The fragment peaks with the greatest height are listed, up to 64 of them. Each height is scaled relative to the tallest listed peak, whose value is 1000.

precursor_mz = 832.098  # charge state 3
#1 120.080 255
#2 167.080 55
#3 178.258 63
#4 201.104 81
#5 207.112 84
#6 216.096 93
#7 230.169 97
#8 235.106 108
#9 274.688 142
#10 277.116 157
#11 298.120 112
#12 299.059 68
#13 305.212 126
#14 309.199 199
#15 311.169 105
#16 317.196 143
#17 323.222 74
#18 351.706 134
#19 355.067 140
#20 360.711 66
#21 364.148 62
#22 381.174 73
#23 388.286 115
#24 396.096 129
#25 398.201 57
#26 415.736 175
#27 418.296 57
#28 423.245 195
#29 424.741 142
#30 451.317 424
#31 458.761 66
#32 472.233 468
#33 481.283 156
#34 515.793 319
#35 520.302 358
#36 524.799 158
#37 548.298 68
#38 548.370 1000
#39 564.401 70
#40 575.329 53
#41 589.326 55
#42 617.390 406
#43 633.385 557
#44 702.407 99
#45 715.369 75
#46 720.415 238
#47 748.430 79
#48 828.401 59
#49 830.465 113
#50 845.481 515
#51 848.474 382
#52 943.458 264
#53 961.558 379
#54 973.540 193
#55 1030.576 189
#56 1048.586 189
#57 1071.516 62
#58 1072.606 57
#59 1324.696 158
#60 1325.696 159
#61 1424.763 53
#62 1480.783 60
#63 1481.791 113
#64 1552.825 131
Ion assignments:
451.317 y1
548.370 y2
274.688 y2++
715.369 y3
943.458 y5
472.233 y5++
1071.516 y7
520.302 b3
633.385 b4
720.415 b5
848.474 b6
961.558 b7
1048.586 b8
1324.696 b10
1480.783 b12
617.390 y3-H3PO4
309.199 y3-H3PO4++
748.430 y4-H3PO4
828.401 y4-H2O
845.481 y5-H3PO4
423.245 y5-H3PO4++
458.761 y6-H3PO4++
973.540 y7-H3PO4
1072.606 y8-H3PO4
702.407 b5-H2O
830.465 b6-H2O
1030.576 b8-H2O
207.112 int SF-CO
216.096 int SQ
235.106 int SF
277.116 int FE
364.148 int SFE
396.096 int PMS(+79.97)
120.080 Imm-F
305.212 whole tag
1325.696 b10 13C
Hits:
  (+304.21)-GSALSQLSFEVGAPMS(+79.97)PK(+304.21): 99%
Modified residues: a TMTpro tag on the N-terminus, phosphorylation on S16 and a TMTpro tag on K18; Molecular formula: C95[13C]14H179N22[15N]4O35PS; Intensity explained: 73%; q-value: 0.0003

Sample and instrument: Sample details: fraction: 6. The protease used was trypsin. The peptide ions were fragmented by HCD.